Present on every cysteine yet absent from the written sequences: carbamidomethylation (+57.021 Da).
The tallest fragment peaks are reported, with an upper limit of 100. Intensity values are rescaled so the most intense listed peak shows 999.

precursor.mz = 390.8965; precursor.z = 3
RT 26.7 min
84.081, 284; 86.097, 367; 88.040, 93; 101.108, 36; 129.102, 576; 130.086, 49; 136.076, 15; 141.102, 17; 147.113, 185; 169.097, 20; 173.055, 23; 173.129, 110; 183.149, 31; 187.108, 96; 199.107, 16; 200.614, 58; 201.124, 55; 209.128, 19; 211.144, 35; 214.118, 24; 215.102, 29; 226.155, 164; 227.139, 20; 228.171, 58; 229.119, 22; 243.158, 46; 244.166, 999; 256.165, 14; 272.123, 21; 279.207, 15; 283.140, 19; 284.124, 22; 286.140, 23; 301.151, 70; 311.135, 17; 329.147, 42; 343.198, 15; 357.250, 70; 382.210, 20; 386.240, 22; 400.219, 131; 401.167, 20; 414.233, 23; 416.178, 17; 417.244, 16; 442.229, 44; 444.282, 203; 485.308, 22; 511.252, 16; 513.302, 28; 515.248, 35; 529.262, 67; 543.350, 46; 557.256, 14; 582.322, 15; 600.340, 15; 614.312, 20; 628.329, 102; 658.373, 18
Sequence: VKGDIDVSLPK 99%
Error: +1.8 ppm | Share of listed intensity explained: 87% | Organism: Felis catus | Residues whose order the peaks leave open: V1-K2, G3-D4
Ions assigned: 244.166 = y2, 129.102 = y1-H2O, 86.097 = immonium L/I, 84.081 = immonium K-NH3, 444.282 = y4, 147.113 = y1, 226.155 = y2-H2O, 400.219 = b4, 173.129 = int(SL-CO), 628.329 = b6, 187.108 = int(VS), 88.040 = immonium D, 357.250 = y3, 301.151 = int(KGD), 200.614 = b4++, 228.171 = b2, 201.124 = int(SL), 130.086 = y1-NH3, 543.350 = y5, 101.108 = immonium K, 211.144 = b2-NH3, 215.102 = int(DV), 513.302 = b5, 173.055 = int(GD), 286.140 = int(GDI), 414.233 = int(KGDI), 485.308 = a5, 229.119 = int(DI), 401.167 = int(GDID), 169.097 = int(VS-H2O), 227.139 = y2-NH3, 382.210 = b4-H2O, 658.373 = y6

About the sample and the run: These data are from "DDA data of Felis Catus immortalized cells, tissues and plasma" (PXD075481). The sample comes from Felis catus. Sample conditions: material: brain tissue; health: healthy. Protease used: trypsin. Mass spectrometer: Q Exactive HF. Fragmentation method: HCD.